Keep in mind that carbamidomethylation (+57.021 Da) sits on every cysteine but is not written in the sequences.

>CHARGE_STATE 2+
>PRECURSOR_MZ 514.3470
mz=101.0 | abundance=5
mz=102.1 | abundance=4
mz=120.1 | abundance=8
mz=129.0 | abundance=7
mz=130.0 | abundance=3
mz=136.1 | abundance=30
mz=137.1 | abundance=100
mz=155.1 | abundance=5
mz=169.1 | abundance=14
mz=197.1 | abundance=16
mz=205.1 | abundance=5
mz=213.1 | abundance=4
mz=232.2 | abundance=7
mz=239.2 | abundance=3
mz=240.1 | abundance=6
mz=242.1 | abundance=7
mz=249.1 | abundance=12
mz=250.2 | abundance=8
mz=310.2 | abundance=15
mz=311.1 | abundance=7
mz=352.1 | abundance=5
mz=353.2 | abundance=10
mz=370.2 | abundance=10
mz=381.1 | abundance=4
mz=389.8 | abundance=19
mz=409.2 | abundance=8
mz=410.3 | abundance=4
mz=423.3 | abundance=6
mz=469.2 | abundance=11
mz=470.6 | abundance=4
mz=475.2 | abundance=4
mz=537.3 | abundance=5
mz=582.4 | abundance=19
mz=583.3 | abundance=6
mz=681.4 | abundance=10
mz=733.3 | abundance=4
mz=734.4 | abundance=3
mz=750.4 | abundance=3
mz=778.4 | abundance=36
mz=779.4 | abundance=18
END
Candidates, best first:
1. K(+8)IPVLVQSK(+8) | 0.99
Cleavages seen: 7 of 8; Source protein: GTP-binding protein 1 (GTPBP1, O00178); Protein positions: 336-344; Organism: Homo sapiens; Neutral mass: 1026.679 Da
Marked peaks: y1-H2O 137.1, y1 155.1, b2-H2O 232.2, y2 242.1, b2 250.2, y3-H2O 352.1, y3-NH3 353.2, y3 370.2, y7 2+ 389.8, y4 469.2, y5 582.4, y5 iso1 583.3, y6 681.4, y7 778.4, y7 iso1 779.4

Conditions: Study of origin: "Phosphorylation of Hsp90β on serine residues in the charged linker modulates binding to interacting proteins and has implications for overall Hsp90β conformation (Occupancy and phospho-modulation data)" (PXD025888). The origin of the sample is Homo sapiens. The instrument used was Orbitrap Fusion. Expect fragment mass errors of up to 0.5 m/z.